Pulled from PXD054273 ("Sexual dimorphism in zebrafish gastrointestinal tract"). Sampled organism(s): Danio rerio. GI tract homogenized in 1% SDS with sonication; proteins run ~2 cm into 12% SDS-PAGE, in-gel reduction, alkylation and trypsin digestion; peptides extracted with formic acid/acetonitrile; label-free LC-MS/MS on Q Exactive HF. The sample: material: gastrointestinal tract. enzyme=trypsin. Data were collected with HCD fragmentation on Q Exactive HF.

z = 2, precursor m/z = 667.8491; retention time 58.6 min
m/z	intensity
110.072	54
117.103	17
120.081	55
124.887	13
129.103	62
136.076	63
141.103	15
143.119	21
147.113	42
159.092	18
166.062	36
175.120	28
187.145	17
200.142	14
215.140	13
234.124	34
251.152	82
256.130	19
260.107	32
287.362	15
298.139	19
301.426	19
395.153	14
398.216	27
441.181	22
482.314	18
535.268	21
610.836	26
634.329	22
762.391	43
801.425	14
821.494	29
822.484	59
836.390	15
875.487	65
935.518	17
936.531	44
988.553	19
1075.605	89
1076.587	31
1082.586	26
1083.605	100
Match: VC(+57.02)SLLQVC(+57.02)SLR
Estimated probability: 0.99
Modified residues: carbamidomethylation on C2 and carbamidomethylation on C8; Calculated monoisotopic mass: 1333.6846 Da; Error: -0.7 ppm; Intensity explained: 23%; Bond coverage: 7 of 10; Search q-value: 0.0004; Source protein: Wu:fj29h11 (wu:fj29h11, A0A0R4IS14); Stretches of unproven order: V1-C2, C8-L10
Fragment ions: 175.120 -> y1, 535.268 -> y4, 634.329 -> y5, 762.391 -> y6, 875.487 -> y7, 988.553 -> y8, 1075.605 -> y9, 260.107 -> b2